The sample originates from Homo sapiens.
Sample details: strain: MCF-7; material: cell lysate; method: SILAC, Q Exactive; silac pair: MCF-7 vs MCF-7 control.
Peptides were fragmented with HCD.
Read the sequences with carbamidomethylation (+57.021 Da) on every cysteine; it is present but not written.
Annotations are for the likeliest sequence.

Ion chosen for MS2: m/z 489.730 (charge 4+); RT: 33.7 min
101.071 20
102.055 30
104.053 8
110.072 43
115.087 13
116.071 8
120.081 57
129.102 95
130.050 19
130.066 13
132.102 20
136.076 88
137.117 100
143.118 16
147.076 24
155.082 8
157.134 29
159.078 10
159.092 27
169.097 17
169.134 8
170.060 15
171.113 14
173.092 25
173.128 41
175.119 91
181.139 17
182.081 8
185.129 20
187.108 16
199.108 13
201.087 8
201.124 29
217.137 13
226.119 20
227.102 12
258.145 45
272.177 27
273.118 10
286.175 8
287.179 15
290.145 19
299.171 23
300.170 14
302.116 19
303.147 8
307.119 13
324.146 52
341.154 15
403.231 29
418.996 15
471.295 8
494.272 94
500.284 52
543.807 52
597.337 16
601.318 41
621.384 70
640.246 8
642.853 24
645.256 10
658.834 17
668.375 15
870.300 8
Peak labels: y1 +R (175.119), y2 +D (290.145), y3 +I (403.231), y4 +P (500.284), y5 +P (597.337), y5(2+) (299.171), y6 +A (668.375), y8(2+) +YR (494.272), y9(2+) +V (543.807), y10(2+) +D (601.318), y11(2+) +D (658.834), b2 +WH (324.146), b5 +SND (640.246), b7 +DD (870.300), y2-NH3 (273.118), H immonium (110.072), Y immonium (136.076), W immonium (159.092)
Sequence: WHSNDDDVYRAPPIDR
Match confidence: confident, 99%
PTMs: none
Monoisotopic mass: 1954.8922 Da
Intensity explained: 40%
Bonds covered: 11 of 15
Protein: Eukaryotic translation initiation factor 4B (EIF4B, P23588)
Residues: 55-70
Taxon: Homo sapiens
Measured neutral mass: 1954.891 Da
Residues the ladder does not order: W1-H2, S3-D5, Y9-R10